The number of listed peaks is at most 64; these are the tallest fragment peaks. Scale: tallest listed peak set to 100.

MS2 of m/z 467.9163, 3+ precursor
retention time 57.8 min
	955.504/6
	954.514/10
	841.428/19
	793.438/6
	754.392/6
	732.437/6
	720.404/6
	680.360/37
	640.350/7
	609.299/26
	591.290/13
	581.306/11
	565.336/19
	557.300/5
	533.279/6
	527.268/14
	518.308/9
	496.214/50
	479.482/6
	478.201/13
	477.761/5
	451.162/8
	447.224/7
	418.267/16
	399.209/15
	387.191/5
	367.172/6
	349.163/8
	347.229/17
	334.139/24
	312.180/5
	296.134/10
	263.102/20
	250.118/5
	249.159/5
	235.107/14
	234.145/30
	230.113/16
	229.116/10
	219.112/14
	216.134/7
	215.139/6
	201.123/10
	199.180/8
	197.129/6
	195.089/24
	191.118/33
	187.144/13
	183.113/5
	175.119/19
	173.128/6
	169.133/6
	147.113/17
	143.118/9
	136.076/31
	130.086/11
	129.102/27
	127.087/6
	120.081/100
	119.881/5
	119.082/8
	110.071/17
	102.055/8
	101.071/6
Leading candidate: GHTAEILDFALSK (0.99)
Modified residues: none
Calculated monoisotopic mass: 1400.7300 Da
Precursor error: -2.1 ppm
Matched intensity: 67%
Cleavages seen: 11 of 12
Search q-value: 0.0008
Source protein: Angio-associated migratory cell protein (AAMP, Q13685)
Residues: 398-410
Taxon: Homo sapiens
Explained peaks: 102.055 immonium E, 110.071 immonium H, 120.081 immonium F, 129.102 y1-H2O, 130.086 y1-NH3, 147.113 y1, 191.118 internal FA-CO, 195.089 b2, 201.123 y4-NH3^2, 216.134 y2-H2O, 219.112 internal FA, 229.116 internal LD, 234.145 y2, 235.107 internal DF-CO, 263.102 internal DF, 296.134 b3, 334.139 internal DFA, 347.229 y3, 349.163 b4-H2O, 367.172 b4, 418.267 y4, 447.224 internal LDFA, 478.201 b5-H2O, 496.214 b5, 565.336 y5, 581.306 a6, 591.290 b6-H2O, 609.299 b6, 680.360 y6, 793.438 y7

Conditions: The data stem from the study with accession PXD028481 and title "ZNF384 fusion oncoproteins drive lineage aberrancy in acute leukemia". Sample source (organism): Homo sapiens. Protease for the digest: trypsin. Run on Q Exactive, fragmented with HCD.